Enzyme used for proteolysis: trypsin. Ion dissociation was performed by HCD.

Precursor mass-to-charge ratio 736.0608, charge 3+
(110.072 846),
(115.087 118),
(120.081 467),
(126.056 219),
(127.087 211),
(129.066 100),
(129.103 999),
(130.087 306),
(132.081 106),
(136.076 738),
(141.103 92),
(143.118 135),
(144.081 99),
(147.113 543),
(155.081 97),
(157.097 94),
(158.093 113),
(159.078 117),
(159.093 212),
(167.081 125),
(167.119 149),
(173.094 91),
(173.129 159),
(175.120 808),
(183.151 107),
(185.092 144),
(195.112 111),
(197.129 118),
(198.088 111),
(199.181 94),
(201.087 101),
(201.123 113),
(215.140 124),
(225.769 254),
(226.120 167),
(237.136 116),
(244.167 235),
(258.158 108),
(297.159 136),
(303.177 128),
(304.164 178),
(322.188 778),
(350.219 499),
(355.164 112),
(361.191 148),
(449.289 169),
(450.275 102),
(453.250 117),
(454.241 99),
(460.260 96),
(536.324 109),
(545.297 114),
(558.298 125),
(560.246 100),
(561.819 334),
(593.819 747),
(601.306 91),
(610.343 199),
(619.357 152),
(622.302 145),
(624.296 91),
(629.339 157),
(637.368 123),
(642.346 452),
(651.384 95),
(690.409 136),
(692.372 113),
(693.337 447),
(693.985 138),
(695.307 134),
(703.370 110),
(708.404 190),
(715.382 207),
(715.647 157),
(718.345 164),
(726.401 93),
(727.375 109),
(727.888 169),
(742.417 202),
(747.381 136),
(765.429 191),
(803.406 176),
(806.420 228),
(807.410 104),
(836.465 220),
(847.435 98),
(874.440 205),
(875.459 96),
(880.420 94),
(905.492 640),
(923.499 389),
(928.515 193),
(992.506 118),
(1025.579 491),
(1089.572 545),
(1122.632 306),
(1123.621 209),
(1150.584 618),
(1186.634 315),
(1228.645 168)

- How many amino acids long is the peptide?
  The peptide is 22 residues long.

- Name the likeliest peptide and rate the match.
  LVHVSTAGASPPPSVLAAM[Oxidation]TQR
P(correct): 0.99

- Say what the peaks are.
  immonium H at 110.07, y(1)-NH3 at 158.09, y(1) at 175.12, y(2) at 303.18, b(3) at 350.22, b(4) at 449.29, y(8)^2+ at 453.25, b(5) at 536.32, y(10)^2+ at 545.30, y(5)-CH4SO at 558.30, y(11)-CH4SO^2+ at 561.82, y(11)^2+ at 593.82, y(12)-CH4SO^2+ at 610.34, b(6)-H2O at 619.36, y(5) at 622.30, y(6)-CH4SO at 629.34, b(6) at 637.37, y(12)^2+ at 642.35, y(6) at 693.34, b(7) at 708.40, b(8) at 765.43, y(7) at 806.42, b(9) at 836.47, y(8) at 905.49, b(10) at 923.50, y(10)-CH4SO at 1025.58, y(10) at 1089.57, y(11)-CH4SO at 1122.63, y(11) at 1186.63